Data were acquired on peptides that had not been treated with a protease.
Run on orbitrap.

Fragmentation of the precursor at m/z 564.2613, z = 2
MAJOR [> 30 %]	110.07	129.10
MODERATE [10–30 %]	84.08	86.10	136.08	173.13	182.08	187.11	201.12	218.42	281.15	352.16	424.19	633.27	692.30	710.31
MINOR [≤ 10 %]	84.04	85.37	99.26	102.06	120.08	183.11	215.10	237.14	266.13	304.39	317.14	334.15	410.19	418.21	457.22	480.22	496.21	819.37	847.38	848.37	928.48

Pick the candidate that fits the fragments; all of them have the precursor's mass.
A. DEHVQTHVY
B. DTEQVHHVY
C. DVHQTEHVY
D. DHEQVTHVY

Option C.

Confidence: 0.98
Fragment ions: 84.04 imm E-H2O | 102.06 imm E | 110.07 imm H | 136.08 imm Y | 182.08 y1 | 187.11 a2 | 215.10 b2 | 237.14 int(VH) | 266.13 int(HQ) | 281.15 y2 | 334.15 b3-H2O | 352.16 b3 | 418.21 y3 | 424.19 b7^2 | 457.22 y7^2 | 480.22 b4 | 496.21 int(HQTE) | 692.30 b6-H2O | 710.31 b6 | 847.38 b7